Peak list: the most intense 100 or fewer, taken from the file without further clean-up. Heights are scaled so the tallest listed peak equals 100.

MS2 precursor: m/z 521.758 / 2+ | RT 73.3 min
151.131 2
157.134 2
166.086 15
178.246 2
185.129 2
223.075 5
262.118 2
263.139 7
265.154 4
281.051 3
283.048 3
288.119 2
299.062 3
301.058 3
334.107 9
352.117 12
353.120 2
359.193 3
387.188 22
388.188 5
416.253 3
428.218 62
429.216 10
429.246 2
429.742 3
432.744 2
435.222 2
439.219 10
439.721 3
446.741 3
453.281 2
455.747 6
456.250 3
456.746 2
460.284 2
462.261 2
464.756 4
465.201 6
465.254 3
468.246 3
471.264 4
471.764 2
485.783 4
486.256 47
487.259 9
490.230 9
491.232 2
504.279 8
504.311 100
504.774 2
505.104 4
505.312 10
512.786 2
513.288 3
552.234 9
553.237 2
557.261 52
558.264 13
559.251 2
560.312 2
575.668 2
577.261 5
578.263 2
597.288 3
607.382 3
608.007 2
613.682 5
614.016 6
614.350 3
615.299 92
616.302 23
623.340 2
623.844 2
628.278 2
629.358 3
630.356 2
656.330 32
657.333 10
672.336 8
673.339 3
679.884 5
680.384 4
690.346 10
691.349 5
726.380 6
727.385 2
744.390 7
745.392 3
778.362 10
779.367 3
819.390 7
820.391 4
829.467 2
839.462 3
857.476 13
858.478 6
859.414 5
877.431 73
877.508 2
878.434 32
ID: SEAVVEYVF
Confidence in the match: confident, 99%
Calculated monoisotopic mass: 1041.5019 Da
Cleavages seen: 6 of 8
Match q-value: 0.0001
Species: Homo sapiens
Observed mass: 1041.501 Da
Fragment annotation: 615.30 is b6+, 877.43 is b8+, 428.22 is y3+, 557.26 is y4+, 486.26 is b5+, 878.43 is b8+ isotope, 656.33 is y5+, 616.30 is b6+ isotope, 387.19 is b4+, 166.09 is y1+, 558.26 is y4+ isotope, 778.36 is b7+, 657.33 is y5+ isotope, 487.26 is b5+ isotope, 263.14 is internal-YV, 388.19 is b4+ isotope, 859.41 is b8-H2O+, 265.15 is y2+, 779.37 is b7+ isotope, 597.29 is b6-H2O+, 468.25 is b5-H2O+, 359.19 is a4+, 288.12 is b3+
Likely interfering peptide: NFDLSIEGM(+15.99) (2+, m/z 521.23): 223.08 is y2+, 262.12 is b2+, 352.12 is y3+, 465.20 is y4+, 490.23 is b4+, 552.23 is y5+, 577.26 is b5+, 690.35 is b6+, 819.39 is b7+

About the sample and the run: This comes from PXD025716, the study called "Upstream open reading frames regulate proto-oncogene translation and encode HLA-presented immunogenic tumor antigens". The sample was taken from Homo sapiens. Conditions of this sample: material: CD34-enriched hematopoietic progenitor cells from mobilized blood; clinical group: benign (no hematological malignancy); extract: HLA class I peptides (W6/32 immunoaffinity); method: nano-LC-MS/MS, Orbitrap Fusion Lumos, CID, positive. Protease: none. Dissociation method: CID.